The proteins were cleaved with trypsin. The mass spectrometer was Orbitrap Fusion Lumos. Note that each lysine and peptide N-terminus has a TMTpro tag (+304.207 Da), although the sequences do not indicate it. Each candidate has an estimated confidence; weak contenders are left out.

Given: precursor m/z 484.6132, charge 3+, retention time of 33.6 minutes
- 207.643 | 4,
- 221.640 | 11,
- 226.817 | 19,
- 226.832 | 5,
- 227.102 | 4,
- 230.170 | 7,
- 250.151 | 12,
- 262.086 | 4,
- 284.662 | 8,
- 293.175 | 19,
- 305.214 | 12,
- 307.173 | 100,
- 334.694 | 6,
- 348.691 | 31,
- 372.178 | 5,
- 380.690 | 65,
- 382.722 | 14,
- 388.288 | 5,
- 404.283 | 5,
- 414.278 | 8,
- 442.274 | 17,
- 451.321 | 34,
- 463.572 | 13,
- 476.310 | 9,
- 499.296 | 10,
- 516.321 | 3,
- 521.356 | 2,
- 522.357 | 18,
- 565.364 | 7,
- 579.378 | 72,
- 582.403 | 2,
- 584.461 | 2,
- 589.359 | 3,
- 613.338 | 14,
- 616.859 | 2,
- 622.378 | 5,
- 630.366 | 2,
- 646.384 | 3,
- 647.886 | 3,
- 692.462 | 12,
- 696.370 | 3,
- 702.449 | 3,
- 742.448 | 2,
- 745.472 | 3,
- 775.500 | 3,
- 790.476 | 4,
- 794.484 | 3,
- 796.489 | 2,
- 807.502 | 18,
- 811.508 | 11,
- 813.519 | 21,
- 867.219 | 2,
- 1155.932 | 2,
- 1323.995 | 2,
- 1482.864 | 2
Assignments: 221.640 [b1++], 250.151 [b2++], 262.086 [internal NM(+15.99)], 305.214 [intact tag], 307.173 [b3++], 372.178 [b4-NH3++], 380.690 [b4++], 414.278 [a1+], 442.274 [b1+], 451.321 [y1+], 499.296 [b2+], 522.357 [y2+], 579.378 [y3+], 613.338 [b3+], 692.462 [y4+], 775.500 [y5-CH4SO+]
Proposed peptides:
  HGNM(+15.99)LGAK [99%]
PTMs: oxidation on M4; Formula: C50[13C]14H108N14[15N]4O17S; Calculated monoisotopic mass: 1450.8212 Da; Precursor mass error: -2.3 ppm; Share of listed intensity explained: 60%; Bond coverage: 7 of 7; Measured neutral mass: 1450.818 Da; Stretches of unproven order: none